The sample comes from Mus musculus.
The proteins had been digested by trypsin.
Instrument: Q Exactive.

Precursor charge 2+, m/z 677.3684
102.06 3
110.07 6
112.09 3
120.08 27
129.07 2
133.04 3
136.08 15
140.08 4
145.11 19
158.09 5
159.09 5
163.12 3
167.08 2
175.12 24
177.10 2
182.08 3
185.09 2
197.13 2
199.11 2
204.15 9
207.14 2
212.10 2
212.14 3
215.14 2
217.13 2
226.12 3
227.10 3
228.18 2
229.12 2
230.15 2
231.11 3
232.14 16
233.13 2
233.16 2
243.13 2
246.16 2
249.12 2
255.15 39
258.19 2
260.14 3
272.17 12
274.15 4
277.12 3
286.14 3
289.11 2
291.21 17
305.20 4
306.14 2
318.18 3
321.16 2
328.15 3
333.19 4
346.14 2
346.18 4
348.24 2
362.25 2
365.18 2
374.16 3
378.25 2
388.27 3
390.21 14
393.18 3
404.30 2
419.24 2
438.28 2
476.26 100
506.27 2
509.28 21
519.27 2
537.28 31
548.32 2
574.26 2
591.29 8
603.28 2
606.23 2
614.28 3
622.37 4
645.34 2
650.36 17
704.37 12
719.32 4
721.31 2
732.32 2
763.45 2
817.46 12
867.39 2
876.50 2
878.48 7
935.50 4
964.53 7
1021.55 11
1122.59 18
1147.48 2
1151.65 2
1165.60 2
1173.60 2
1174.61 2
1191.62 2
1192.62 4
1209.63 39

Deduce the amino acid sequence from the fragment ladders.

The 2+ precursor at m/z 677.3684 corresponds to a neutral mass of 1352.722 Da.

Starting from water plus a proton (19.018), the y series reads from the C-terminus:
y1 175.12: +156.10 = R
y2 272.17: +97.05 = P
y3 419.24: +147.07 = F
y4 476.26: +57.02 = G
y5 591.29: +115.03 = D
y6 704.37: +113.08 = L/I
y7 817.46: +113.09 = L/I
y8 964.53: +147.07 = F
y9 1021.55: +57.02 = G
y10 1122.59: +101.04 = T
From the last y ion to the whole peptide (MH+): 231.14 = S with the terminal +144.10

b ions: N-terminus first, starting mass one proton (1.007):
b1 232.14: +231.13 = S with the terminal +144.10
b2 333.19: +101.05 = T
b3 390.21: +57.02 = G
b4 537.28: +147.07 = F
b5 650.36: +113.08 = L/I
b6 763.45: +113.09 = L/I
b7 878.48: +115.03 = D
b8 935.50: +57.02 = G
From the end of the b ladder to the whole peptide (MH+, less water): 400.22 = a gap, not read here

Assigned peptide (+144.10)-STGFILDGFPR, theoretical mass 1352.721 Da. Note that the steps do not separate L from I.

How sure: 0.99
Peaks accounted for: 112.09 imm R-NH3, 120.08 imm F, 145.11 cleaved tag, 158.09 y1-NH3, 175.12 y1, 204.15 a1, 229.12 internal LD, 232.14 b1, 255.15 y2-NH3, 272.17 y2, 286.14 internal LDG, 305.20 a2, 306.14 internal TGF, 318.18 internal GFI, 333.19 b2, 390.21 b3, 419.24 y3, 476.26 y4, 509.28 a4, 519.27 b4-H2O, 537.28 b4, 574.26 y5-NH3, 591.29 y5, 622.37 a5, 650.36 b5, 704.37 y6, 763.45 b6, 817.46 y7, 878.48 b7, 935.50 b8, 964.53 y8, 1021.55 y9, 1122.59 y10